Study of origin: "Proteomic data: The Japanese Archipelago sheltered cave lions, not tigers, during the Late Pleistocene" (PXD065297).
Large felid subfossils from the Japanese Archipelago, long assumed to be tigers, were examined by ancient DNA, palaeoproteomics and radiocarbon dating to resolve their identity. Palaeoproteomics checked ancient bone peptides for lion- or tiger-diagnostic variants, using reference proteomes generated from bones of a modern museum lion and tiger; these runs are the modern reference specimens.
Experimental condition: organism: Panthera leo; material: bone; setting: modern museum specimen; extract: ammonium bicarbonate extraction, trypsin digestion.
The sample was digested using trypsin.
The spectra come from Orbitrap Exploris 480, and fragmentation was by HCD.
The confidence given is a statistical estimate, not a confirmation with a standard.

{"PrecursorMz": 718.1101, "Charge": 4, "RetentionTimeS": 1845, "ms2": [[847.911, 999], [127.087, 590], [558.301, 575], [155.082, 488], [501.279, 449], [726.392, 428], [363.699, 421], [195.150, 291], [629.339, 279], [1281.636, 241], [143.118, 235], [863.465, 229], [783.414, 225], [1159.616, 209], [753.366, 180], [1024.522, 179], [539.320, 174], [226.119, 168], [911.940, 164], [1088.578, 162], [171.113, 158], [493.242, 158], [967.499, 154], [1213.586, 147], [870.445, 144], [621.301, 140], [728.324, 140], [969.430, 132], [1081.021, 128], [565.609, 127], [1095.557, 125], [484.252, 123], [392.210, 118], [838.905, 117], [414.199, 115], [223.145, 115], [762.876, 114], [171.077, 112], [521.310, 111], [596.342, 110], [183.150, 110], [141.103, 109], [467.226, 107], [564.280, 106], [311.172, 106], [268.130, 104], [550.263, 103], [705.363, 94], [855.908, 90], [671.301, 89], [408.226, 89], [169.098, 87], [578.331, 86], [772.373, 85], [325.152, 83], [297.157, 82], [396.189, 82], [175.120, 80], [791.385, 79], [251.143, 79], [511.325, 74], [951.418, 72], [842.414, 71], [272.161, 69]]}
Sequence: GLTGPIGP(ox)P(ox)GPAGAP(ox)GDKGEAGPSGPAGPTGAR
Estimated probability: 30%
Lower-ranked matches: GLTGPIGPP(ox)GP(ox)AGAP(ox)GDKGEAGPSGPAGPTGAR (30%); GLTGPIGP(ox)PGP(ox)AGAP(ox)GDKGEAGPSGPAGPTGAR (10%)
Localization is not certain.
Neutral mass: 2868.411 Da
Ion assignments, taking the likeliest candidate: 847.911 (y19²⁺), 127.087 (int(GP-CO)), 558.301 (y6), 155.082 (int(GP)), 501.279 (y5), 726.392 (y8), 363.699 (y8²⁺), 629.339 (y7), 143.118 (a2), 783.414 (y9), 1024.522 (y12), 539.320 (b6), 226.119 (int(GPA)), 911.940 (y21²⁺), 171.113 (b2), 967.499 (y11), 1213.586 (y28-H2O²⁺), 870.445 (y10), 1081.021 (y25²⁺), 565.609 (y19³⁺), 1095.557 (y13), 484.252 (y11²⁺), 392.210 (y9²⁺), 838.905 (y19-H2O²⁺), 414.199 (int(P(ox)GDK)), 762.876 (y17²⁺), 171.077 (int(GP(ox))), 521.310 (b6-H2O), 596.342 (b7), 141.103 (int(PA-CO)), 467.226 (int(P(ox)GPAGA)), 311.172 (b4-H2O), 268.130 (int(P(ox)GP)), 705.363 (y16²⁺), 408.226 (b5-H2O), 169.098 (int(PA)), 578.331 (b7-H2O), 297.157 (int(PAGA)), 396.189 (int(P(ox)GPAG)), 175.120 (y1), 791.385 (y18²⁺), 251.143 (y5²⁺), 511.325 (a6), 272.161 (b3)